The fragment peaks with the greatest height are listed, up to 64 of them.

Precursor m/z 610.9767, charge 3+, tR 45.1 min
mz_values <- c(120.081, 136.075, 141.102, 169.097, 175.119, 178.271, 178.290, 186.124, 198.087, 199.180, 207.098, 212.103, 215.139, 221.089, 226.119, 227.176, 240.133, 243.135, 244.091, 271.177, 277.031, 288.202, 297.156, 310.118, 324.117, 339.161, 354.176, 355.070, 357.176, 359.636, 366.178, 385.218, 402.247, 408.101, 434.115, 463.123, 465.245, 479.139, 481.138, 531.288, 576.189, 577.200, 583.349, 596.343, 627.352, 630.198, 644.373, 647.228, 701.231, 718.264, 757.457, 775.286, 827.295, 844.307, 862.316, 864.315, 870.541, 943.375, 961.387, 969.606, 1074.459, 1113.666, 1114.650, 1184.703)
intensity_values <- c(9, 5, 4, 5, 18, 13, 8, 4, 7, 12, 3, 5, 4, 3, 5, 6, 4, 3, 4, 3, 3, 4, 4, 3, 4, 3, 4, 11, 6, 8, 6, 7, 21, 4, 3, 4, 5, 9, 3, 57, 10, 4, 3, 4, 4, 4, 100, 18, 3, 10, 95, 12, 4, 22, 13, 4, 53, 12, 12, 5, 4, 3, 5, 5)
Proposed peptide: AC[Cysteinyl]ANPAAGSVILLENLR
How sure: probable, 85%
Error: -2.5 ppm; Explained intensity: 81%; Backbone bonds with an ion: 13 of 16; Protein: Phosphoglycerate kinase 1 (PGK1, P00558); Position in protein: 107-123; Organism: Homo sapiens; Order not shown by the fragments: A1-N4
Matched peaks: 141.102 -> internal-PA-CO, 169.097 -> internal-PA, 175.119 -> y1, 199.180 -> internal-IL-CO, 212.103 -> internal-NP, 215.139 -> internal-LE-CO, 227.176 -> internal-IL, 240.133 -> internal-PAA, 243.135 -> internal-LE, 244.091 -> internal-EN, 271.177 -> y2-NH3, 288.202 -> y2, 297.156 -> internal-PAAG, 354.176 -> internal-ANPA, 357.176 -> internal-LEN, 385.218 -> y3-NH3, 402.247 -> y3, 408.101 -> internal-C[Cysteinyl]AN, 479.139 -> b4, 531.288 -> y4, 576.189 -> b5, 627.352 -> y5-NH3, 630.198 -> b6-NH3, 644.373 -> y5, 647.228 -> b6, 701.231 -> b7-NH3, 718.264 -> b7, 757.457 -> y6, 775.286 -> b8, 844.307 -> b9-H2O, 862.316 -> b9, 870.541 -> y7, 943.375 -> b10-H2O, 961.387 -> b10, 969.606 -> y8, 1074.459 -> b11, 1113.666 -> y10, 1184.703 -> y11

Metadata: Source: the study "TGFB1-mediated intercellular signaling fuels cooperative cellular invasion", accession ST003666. Organism of origin: Homo sapiens. Conditions of this sample: material: conditioned medium; strain: leader subpopulation. The protein sample was treated with trypsin for digestion. Note that the data were acquired on Thermo Orbitrap Fusion Lumos Tribrid with HCD fragmentation.